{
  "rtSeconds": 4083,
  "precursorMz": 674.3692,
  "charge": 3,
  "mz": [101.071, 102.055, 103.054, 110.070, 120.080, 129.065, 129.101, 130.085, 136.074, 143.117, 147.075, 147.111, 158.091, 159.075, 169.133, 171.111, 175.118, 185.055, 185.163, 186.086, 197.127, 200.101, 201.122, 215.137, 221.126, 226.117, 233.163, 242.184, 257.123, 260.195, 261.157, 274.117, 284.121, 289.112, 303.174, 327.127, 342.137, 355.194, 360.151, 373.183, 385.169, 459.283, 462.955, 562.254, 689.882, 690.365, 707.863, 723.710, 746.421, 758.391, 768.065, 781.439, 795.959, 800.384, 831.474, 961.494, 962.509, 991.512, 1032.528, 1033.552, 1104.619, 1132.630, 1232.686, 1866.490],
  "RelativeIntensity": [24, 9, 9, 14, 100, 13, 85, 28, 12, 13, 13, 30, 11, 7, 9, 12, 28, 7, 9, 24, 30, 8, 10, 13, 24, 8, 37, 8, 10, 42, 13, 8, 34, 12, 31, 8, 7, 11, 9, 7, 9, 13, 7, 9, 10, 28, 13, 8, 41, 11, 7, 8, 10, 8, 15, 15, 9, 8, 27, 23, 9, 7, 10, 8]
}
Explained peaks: 147.111 -> y1 +K | 260.195 -> y2 +L | 459.283 -> y4 +AQ | 689.882 -> y12 2+ | 746.421 -> y13 2+ +L | 795.959 -> y14 2+ +V | 831.474 -> y15 2+ +A | 289.112 -> b3 +SSN | 360.151 -> b4 +A | 129.101 -> y1-H2O | 130.085 -> y1-NH3 | 242.184 -> y2-H2O | 342.137 -> b4-H2O | 147.075 -> a2 | 257.123 -> internal-NAA | 101.071 -> imm Q | 102.055 -> imm E | 136.074 -> imm Y
Leading candidate: SSNAAVLTEYRGLTVAQLK, 90%
Monoisotopic mass: 2020.0953 Da
Mass error: -4.7 ppm
Source protein: Large ribosomal subunit protein uL10 (rplJ, P41103)
Position in protein: 19-37
Observed mass: 2020.086 Da

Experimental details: The sample was obtained from Streptomyces coelicolor A3(2). Recorded for this sample: strain: A3(2); material: 70S ribosome fraction; genotype: wild type; treatment: untreated. Proteins were subjected to digestion with trypsin. Run on Q Exactive, fragmented with HCD.